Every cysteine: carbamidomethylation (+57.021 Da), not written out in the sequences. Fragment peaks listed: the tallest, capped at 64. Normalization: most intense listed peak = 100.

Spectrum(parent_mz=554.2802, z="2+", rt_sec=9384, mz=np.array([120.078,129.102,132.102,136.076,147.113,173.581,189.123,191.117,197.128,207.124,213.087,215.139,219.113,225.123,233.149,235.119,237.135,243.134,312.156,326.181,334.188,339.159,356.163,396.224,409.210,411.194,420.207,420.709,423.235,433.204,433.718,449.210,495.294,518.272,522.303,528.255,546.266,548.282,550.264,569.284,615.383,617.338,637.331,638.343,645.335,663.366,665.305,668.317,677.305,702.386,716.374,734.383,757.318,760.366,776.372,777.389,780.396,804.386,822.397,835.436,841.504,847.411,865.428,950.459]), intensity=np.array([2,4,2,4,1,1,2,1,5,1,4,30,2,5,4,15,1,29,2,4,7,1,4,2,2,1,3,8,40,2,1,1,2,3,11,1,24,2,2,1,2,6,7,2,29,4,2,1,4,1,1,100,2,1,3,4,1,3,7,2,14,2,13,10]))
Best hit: ELMPDVPHVA
Reliability: high
Molecular formula: C49H78N12O15S
Theoretical neutral mass: 1106.5430 Da
Bond coverage: 7 of 9
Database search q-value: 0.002
Source protein: Acetate kinase (ackA, A0A857A8N5)
Taxon: Schaalia odontolytica
Fragment matches: 189.123 y2 | 197.128 internal-VP | 207.124 internal-PH-28 | 213.087 internal-PD | 215.139 a2 | 225.123 b2-18 | 235.119 internal-PH | 237.135 internal-HV | 243.134 b2 | 312.156 internal-PDV | 326.181 y3 | 334.188 internal-VPH | 356.163 b3-18 | 409.210 internal-PDVP | 423.235 y4 | 522.303 y5 | 546.266 internal-PDVPH | 637.331 y6 | 645.335 internal-PDVPHV | 716.374 y7-18 | 734.383 y7 | 847.411 y8-18 | 865.428 y8

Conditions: The biological material was derived from Schaalia odontolytica. Sample details: material: cell wall; medium: brain heart infusion (BHI) broth; time: 24 h growth; extract: mutanolysin-released cell wall proteins. Digest: trypsin. The instrument was Orbitrap Fusion.